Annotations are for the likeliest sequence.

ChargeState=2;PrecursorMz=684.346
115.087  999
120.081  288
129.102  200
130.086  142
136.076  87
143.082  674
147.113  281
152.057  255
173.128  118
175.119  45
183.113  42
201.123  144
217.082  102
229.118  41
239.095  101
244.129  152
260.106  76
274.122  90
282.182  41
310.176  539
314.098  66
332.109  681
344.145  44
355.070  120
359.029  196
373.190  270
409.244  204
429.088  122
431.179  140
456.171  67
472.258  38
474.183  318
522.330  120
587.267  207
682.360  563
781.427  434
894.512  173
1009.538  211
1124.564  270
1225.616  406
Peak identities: 147.113: y1 +K, 310.176: y2 +Y, 409.244: y3 +V, 522.330: y4 +L, 682.360: y5 +C[Carbamidomethyl], 781.427: y6 +V, 894.512: y7 +L, 1009.538: y8 +D, 1124.564: y9 +D, 1225.616: y10 +T, 143.082: b1 +[Carbamyl]-V, 244.129: b2 +T, 474.183: b4 +DD, 587.267: b5 +L, 129.102: y1-H2O, 130.086: y1-NH3, 456.171: b4-H2O, 115.087: a1, 201.123: internal DL-CO, 217.082: internal TD, 229.118: internal DL, 260.106: internal VC[Carbamidomethyl], 274.122: internal C[Carbamidomethyl]L, 314.098: internal TDD-H2O, 332.109: internal TDD, 344.145: internal DDL, 373.190: internal LVC[Carbamidomethyl], 472.258: internal VC[Carbamidomethyl]LV, 136.076: imm(Y)
Call: [Carbamyl]-VTDDLVC[Carbamidomethyl]LVYK (very high)
PTMs: carbamylation on the N-terminus and carbamidomethylation on C7; Molecular formula: C60H98N14O20S; Theoretical neutral mass: 1366.6803 Da; Cleavages seen: 10 of 10; Protein match: Signal recognition particle 9 kDa protein (SRP9, P49458); Protein positions: 42-52; Observed mass: 1366.677 Da; Residues whose order the peaks leave open: none

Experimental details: Species: Homo sapiens. The digestion used trypsin. Note that fragmentation was by HCD.